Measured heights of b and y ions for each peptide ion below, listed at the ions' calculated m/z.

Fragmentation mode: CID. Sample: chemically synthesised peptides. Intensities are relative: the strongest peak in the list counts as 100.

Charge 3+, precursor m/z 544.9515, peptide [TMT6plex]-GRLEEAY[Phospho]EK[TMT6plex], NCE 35
188.642 2 y1++
222.150 22 b2++
278.692 9 b3++
287.192 7 b1
343.213 94 b4++
374.678 2 y3++
376.276 52 y1
407.735 100 b5++
410.196 10 y4++
443.293 62 b2
474.717 2 y5++
505.318 52 y2
539.239 30 y6++
556.377 5 b3
564.768 35 b7++
595.781 1 y7++
629.289 40 b8++
673.831 3 y8++
685.419 5 b4
748.348 44 y3
814.462 4 b5
819.385 59 y4
885.499 3 b6
948.428 1 y5
1077.470 1 y6
1128.529 1 b7
1190.554 2 y7
1257.571 1 b8

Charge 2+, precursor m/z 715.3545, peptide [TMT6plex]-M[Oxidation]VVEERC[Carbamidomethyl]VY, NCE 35
281.150 2 y2
377.206 10 b1
441.180 2 y3
476.274 7 b2
495.268 13 b6++
575.342 35 b3
597.281 36 y4
624.818 62 b8++
704.385 44 b4
726.324 100 y5
833.428 17 b5
855.367 14 y6
954.435 21 y7
989.529 2 b6
1053.503 25 y8

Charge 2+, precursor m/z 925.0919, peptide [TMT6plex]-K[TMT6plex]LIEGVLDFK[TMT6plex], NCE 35
376.276 16 y1
500.334 2 b5++
523.344 82 y2
549.868 2 b6++
587.428 17 b1
638.371 10 y3
663.924 15 b8++
700.512 11 b2
737.458 2 b9++
751.455 10 y4
813.596 16 b3
850.524 4 y5
907.545 48 y6
942.639 23 b4
999.660 5 b5
1036.588 11 y7
1098.729 14 b6
1149.672 8 y8
1211.813 11 b7
1262.756 14 y9
1326.840 100 b8
1473.908 7 b9

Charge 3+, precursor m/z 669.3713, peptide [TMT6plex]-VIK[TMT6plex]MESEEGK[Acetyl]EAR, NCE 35
246.156 23 y2
301.666 7 y5++
329.239 9 b1
375.199 1 y3
400.294 11 b3++
442.323 5 b2
465.814 11 b4++
474.225 27 y8++
530.335 42 b5++
538.746 1 y9++
545.304 2 y4
573.852 7 b6++
602.326 25 y5
604.267 2 y10++
638.373 30 b7++
702.894 34 b8++
731.368 27 y6
782.896 15 y11++
799.581 3 b3
816.458 46 b10++
839.438 42 y12++
860.411 5 y7
880.979 100 b11++
916.497 26 b12++
930.621 1 b4
947.443 25 y8
1059.664 4 b5
1076.485 7 y9
1207.526 4 y10

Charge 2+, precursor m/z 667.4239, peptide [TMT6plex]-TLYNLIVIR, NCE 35
288.203 8 y2
331.218 35 b1
387.271 10 y3
444.302 34 b2
445.777 2 y7++
500.355 12 y4
607.365 28 b3
613.440 21 y5
721.408 62 b4
727.482 27 y6
834.492 100 b5
890.546 64 y7
947.576 88 b6
1003.630 73 y8
1046.645 92 b7
1159.729 50 b8

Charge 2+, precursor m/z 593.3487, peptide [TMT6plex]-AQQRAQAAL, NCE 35
203.139 2 y2
274.176 1 y3
301.207 11 b1
357.216 19 b4++
379.219 4 y7++
392.735 6 b5++
402.235 1 y4
429.266 16 b2
443.249 15 y8++
456.764 33 b6++
492.283 43 b7++
527.801 100 b8++
557.324 14 b3
629.373 6 y6
713.426 4 b4
757.432 9 y7
784.463 3 b5
885.490 18 y8
912.521 3 b6
983.558 2 b7
1054.595 1 b8

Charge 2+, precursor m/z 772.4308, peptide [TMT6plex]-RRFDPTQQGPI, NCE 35
229.155 1 y2
386.271 2 b1
414.235 3 y4
542.372 11 b2
565.817 4 b7++
629.846 4 b8++
643.341 1 y6
658.357 5 b9++
689.441 4 b3
706.883 21 b10++
740.394 100 y7
804.468 93 b4
1158.590 2 y10

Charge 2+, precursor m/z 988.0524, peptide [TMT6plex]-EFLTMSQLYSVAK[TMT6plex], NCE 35
359.213 35 b1
376.276 42 y1
447.313 65 y2
506.281 56 b2
546.381 23 y3
619.365 63 b3
633.413 73 y4
678.873 1 y10++
720.413 71 b4
796.477 96 y5
851.453 56 b5
909.561 83 y6
938.485 43 b6
1037.619 28 y7
1066.544 62 b7
1124.651 100 y8
1179.628 80 b8
1255.692 54 y9
1342.691 59 b9
1356.740 69 y10
1429.724 23 b10
1469.823 30 y11
1528.792 5 b11
1599.829 30 b12
1616.892 30 y12

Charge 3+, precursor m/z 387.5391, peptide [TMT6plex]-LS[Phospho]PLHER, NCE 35
175.119 10 y1
221.114 43 y3++
277.656 2 y4++
304.162 21 y2
326.182 100 y5++
343.254 2 b1
429.228 8 b5++
441.220 64 y3
493.749 6 b6++
510.253 18 b2
554.305 6 y4
607.305 2 b3
720.389 9 b4